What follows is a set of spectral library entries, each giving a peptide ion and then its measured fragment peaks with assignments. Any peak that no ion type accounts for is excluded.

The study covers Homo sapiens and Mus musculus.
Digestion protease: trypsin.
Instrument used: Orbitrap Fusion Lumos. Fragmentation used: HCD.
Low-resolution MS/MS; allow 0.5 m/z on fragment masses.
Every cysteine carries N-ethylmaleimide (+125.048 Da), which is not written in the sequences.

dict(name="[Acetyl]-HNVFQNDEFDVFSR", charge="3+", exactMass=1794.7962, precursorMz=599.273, m_z=[175.08,180.03,276.17,294.19,393.20,409.32,449.16,508.33,509.30,540.29,623.34,668.46,770.36,771.32,899.42,1026.52], rel_int=[44.3,21.5,20.1,26.2,42.3,49.3,21.4,73.9,32.4,42.4,67.3,58.4,100.0,23.9,38.8,19.7], annotation=["y(1)","b(1)","b(2)-H2O","b(2)","b(3)","y(3)","b(7)^2","y(4)","y(4) isotope","b(4)","y(5)","b(5)","y(6)","y(6) isotope","y(7)","b(8)"])
Estimated confidence: 0.85